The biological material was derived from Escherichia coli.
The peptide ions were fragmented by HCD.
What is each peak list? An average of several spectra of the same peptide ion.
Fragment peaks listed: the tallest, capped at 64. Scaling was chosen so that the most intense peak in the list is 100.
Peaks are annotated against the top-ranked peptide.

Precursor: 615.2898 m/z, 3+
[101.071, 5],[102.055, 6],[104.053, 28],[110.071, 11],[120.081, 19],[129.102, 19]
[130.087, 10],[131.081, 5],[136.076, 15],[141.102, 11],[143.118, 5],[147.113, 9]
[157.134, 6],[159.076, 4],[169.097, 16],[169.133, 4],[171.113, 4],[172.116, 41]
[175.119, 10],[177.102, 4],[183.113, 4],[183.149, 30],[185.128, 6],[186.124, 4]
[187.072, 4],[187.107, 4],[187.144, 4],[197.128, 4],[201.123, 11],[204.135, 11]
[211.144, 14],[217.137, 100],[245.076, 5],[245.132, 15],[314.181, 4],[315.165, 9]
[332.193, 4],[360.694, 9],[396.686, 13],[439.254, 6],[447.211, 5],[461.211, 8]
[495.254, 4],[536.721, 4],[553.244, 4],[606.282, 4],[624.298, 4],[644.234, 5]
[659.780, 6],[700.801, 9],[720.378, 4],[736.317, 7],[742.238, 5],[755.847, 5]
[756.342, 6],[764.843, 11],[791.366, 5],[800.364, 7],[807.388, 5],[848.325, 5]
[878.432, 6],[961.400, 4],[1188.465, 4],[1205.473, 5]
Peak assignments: 147.113 y1 +K, 204.135 y2 +G, 332.193 y3 +Q, 495.254 y4 +Y, 624.298 y5 +E, 848.325 y7 +AD[+37.9559], 961.400 y8 +I, 1205.473 y10 +DE, 659.780 y11 2+ +L, 764.843 y13 2+ +PI, 800.364 y14 2+ +A, 245.132 b2 +MI, 129.102 y1-H2O, 130.087 y1-NH3, 186.124 y2-H2O, 187.107 y2-NH3, 314.181 y3-H2O, 315.165 y3-NH3, 606.282 y5-H2O, 536.721 y9-H2O 2+, 755.847 y13-H2O 2+, 756.342 y13-NH3 2+, 791.366 y14-H2O 2+, 217.137 a2, 141.102 int AP-CO, 157.134 int IA-CO, 169.097 int AP, 183.149 int PI-CO, 185.128 int IA, 211.144 int PI, 245.076 int DE, 439.254 int PILD, 101.071 immonium Q, 102.055 immonium E, 104.053 immonium M, 136.076 immonium Y
Shortlist: {"MIAPILDEIADEYQGK + a potassium ion in place of a proton (+37.956 Da) (site open)": "almost certain, 99%"}
From protein: Thioredoxin 1 (trxA, P0AA25); Taxon: Escherichia coli